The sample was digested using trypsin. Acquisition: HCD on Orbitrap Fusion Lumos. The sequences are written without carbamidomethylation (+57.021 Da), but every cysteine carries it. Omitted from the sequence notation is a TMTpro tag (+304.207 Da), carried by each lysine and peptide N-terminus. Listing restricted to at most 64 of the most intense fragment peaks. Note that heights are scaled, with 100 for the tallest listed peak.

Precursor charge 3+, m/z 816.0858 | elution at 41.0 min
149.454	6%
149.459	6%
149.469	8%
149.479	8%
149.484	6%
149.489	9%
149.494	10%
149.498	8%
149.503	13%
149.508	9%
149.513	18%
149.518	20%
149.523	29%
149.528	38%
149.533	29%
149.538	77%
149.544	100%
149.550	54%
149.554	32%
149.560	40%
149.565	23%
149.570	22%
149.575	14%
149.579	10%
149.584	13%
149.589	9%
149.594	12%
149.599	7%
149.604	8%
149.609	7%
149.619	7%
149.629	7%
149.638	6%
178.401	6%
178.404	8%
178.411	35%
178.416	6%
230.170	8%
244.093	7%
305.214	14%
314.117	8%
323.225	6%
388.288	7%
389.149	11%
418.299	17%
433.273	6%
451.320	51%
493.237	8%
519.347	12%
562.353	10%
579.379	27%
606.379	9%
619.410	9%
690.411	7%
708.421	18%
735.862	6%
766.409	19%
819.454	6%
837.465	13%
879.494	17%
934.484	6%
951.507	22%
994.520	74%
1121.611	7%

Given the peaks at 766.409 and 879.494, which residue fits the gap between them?
A residue mass of 113.084, that of leucine or isoleucine (L/I), matches the observed gap of 113.085.

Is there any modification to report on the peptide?
Yes, it carries oxidation on M9.

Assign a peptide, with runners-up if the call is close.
{"LTSCIDPSM(+15.99)GLNEEQK": "98%"}

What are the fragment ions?
305.214 -> whole tag, 389.149 -> internal CID, 418.299 -> b(1), 451.320 -> y(1), 519.347 -> b(2), 562.353 -> y(2)-NH3, 579.379 -> y(2), 606.379 -> b(3), 690.411 -> y(3)-H2O, 708.421 -> y(3), 766.409 -> b(4), 819.454 -> y(4)-H2O, 837.465 -> y(4), 879.494 -> b(5), 934.484 -> y(5)-NH3, 951.507 -> y(5), 994.520 -> b(6), 1121.611 -> y(7)

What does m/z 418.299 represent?
m/z 418.299 represents b(1), namely the first residue (L), charge 1+.

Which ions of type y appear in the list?
y1, y2, y3, y4, y5 and y7.

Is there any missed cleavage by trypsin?
Missed cleavages: none.

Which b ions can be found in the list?
b1, b2, b3, b4, b5 and b6.